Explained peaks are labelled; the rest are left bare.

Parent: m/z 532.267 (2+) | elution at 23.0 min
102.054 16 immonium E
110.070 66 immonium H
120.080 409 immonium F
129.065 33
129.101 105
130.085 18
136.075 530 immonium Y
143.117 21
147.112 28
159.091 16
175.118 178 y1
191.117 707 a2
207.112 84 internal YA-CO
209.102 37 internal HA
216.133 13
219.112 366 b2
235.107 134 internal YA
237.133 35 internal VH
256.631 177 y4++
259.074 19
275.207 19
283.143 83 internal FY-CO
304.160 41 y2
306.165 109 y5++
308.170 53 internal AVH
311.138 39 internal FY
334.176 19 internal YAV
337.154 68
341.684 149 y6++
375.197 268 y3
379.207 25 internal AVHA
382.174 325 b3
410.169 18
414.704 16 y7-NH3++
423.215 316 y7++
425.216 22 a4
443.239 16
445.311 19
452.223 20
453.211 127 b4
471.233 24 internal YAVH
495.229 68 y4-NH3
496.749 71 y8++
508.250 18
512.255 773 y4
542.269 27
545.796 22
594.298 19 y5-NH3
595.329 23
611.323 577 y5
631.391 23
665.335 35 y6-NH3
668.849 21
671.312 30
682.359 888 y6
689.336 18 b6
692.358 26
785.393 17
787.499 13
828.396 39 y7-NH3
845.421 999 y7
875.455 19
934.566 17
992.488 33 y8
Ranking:
* AFYAVHAER (prob. 99%)
Monoisotopic mass: 1062.5247 Da
Explained intensity: 92%
Backbone bonds with an ion: 8 of 8
Organism: Flavobacterium johnsoniae
Precursor neutral mass: 1062.519 Da

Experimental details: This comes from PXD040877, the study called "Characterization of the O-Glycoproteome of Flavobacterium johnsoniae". Taxonomy: Flavobacterium johnsoniae UW101. Digestion of the proteins employed trypsin. Acquisition was done on Orbitrap Fusion Lumos.